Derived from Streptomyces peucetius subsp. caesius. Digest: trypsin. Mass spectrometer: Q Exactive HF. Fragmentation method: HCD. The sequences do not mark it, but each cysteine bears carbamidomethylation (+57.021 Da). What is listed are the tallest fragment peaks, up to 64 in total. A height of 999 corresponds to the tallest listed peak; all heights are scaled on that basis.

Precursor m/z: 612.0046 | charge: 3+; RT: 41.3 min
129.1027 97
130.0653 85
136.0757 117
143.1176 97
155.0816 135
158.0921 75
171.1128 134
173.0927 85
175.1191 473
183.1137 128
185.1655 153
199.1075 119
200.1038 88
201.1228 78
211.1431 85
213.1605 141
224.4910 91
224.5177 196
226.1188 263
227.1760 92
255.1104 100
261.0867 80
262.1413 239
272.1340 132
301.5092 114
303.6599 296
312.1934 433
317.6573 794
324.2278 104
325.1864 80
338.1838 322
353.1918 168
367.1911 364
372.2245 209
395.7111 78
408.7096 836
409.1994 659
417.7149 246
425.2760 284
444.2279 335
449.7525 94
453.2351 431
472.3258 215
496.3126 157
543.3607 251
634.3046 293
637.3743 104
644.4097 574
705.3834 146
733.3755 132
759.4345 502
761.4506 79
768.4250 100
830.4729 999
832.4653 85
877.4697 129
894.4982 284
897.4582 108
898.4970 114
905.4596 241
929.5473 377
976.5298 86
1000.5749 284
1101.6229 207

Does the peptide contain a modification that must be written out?
No, there is none to report.

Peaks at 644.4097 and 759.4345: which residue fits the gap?
Peak-to-peak difference 115.0248; matches aspartate (D), residue mass 115.0269.

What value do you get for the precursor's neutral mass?
1832.992 Da, the result of (m/z minus 1.00728) times 3.

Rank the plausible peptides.
DRHPQVTAVADTAALIR
Confidence: 99%
Close rivals: none

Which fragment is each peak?
| m/z | ion |
|---|---|
| 830.47 | y8 |
| 408.71 | b7-H2O++ |
| 317.66 | b5++ |
| 409.20 | b3 |
| 644.41 | y6 |
| 759.43 | y7 |
| 175.12 | y1 |
| 453.24 | b8++ |
| 929.55 | y9 |
| 367.19 | b6++ |
| 444.23 | b8-H2O++ |
| 634.30 | b5 |
| 1000.57 | y10 |
| 226.12 | PQ internal |
| 543.36 | y5 |
| 417.71 | b7++ |
| 905.46 | b8 |
| 472.33 | y4 |
| 1101.62 | y11 |
| 705.38 | a6 |
| 155.08 | TA-H2O internal |
| 171.11 | AV internal |
| 272.13 | b2 |
| 733.38 | b6 |
| 877.47 | a8 |
| 183.11 | VT-H2O internal |
| 255.11 | b2-NH3 |
| 143.12 | AV-CO internal |
| 227.18 | LI internal |
| 173.09 | TA internal |
| 325.19 | PQV internal |
| 201.12 | VT internal |
| 158.09 | y1-NH3 |

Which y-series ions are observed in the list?
y1, y4, y5, y6, y7, y8, y9, y10 and y11.

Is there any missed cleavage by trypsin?
The missed-cleavage count is 1, with no cut after R2.

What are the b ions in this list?
b2, b3, b5, b6, b7 and b8.